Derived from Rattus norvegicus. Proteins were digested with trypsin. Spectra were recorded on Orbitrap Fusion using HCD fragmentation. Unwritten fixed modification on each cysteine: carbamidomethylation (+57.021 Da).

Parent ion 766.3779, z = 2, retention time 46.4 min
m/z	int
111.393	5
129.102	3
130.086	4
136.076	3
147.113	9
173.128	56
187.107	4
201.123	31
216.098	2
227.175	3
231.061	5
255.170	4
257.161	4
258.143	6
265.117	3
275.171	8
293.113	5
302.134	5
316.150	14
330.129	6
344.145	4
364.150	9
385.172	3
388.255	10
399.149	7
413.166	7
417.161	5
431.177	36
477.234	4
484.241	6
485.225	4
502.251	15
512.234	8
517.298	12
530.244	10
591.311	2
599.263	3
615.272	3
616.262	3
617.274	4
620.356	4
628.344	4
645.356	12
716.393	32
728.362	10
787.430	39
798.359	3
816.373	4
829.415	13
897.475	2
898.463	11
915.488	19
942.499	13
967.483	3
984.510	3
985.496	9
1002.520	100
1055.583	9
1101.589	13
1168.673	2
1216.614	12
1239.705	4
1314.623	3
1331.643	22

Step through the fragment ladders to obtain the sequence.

Precursor neutral mass is 1530.741 Da (m/z 766.3779, charge state 2+).

With water plus a proton (19.018) as the starting point, the y ladder from the C-terminus reads:
y1 147.113: +128.095 = K
y2 275.171: +128.058 = Q
y3 388.255: +113.084 = L/I
y4 517.298: +129.043 = E
y5 645.356: +128.058 = Q
y6 716.393: +71.037 = A
y7 787.430: +71.037 = A
y8 915.488: +128.058 = Q
y9 1002.520: +87.032 = S
y10 1101.589: +99.069 = V
y11 1216.614: +115.025 = D
y12 1331.643: +115.029 = D
The whole peptide (MH+) lies 200.11 above the last y ion, matching a gap that could be L/I + S, or T + V

In the b series, reading runs from the N-terminus and begins at a proton (1.007):
b2 201.123: +200.116 = a gap that could be L/I + S, or T + V
b3 316.150: +115.027 = D
b4 431.177: +115.027 = D
b5 530.244: +99.067 = V
b6 617.274: +87.030 = S
b8 816.373: +199.099 = a gap that could be A + Q

Putting the steps together: {200.116}DDVSQAAQELQK. This is not a full sequence. Any L could be I.

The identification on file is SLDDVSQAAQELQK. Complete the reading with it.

SL accounts for the 200.116 gap (calc. 200.116).
Its calculated mass is 1530.753 Da, and the precursor gives 1530.741.

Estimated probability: 0.90
Ions assigned: y1 at 147.113, y2 at 275.171, y3 at 388.255, y4 at 517.298, y5 at 645.356, y6 at 716.393, y7 at 787.430, y8 at 915.488, y9 at 1002.520, y10 at 1101.589, y11 at 1216.614, y12 at 1331.643, b2 at 201.123, b3 at 316.150, b4 at 431.177, b5 at 530.244, b6 at 617.274, b8 at 816.373, y1-H2O at 129.102, y1-NH3 at 130.086, y2-H2O at 257.161, y2-NH3 at 258.143, y8-H2O at 897.475, y8-NH3 at 898.463, y9-H2O at 984.510, y9-NH3 at 985.496, y12-NH3 at 1314.623, b4-H2O at 413.166, b5-H2O at 512.234, b6-H2O at 599.263, b8-H2O at 798.359, a2 at 173.128, a5 at 502.251, int(VS) at 187.107, int(SQ) at 216.098, int(DD) at 231.061, int(DVS) at 302.134, int(DDV) at 330.129, int(LDD) at 344.145, int(DDVS) at 417.161
Another precursor seems to contribute: YEALLLTHESSIR, charge 2, m/z 766.41; its peaks: b2 at 293.113, b3 at 364.150, b4 at 477.234, y5 at 591.311, y7 at 829.415, y8 at 942.499, y9 at 1055.583, y10 at 1168.673, y11 at 1239.705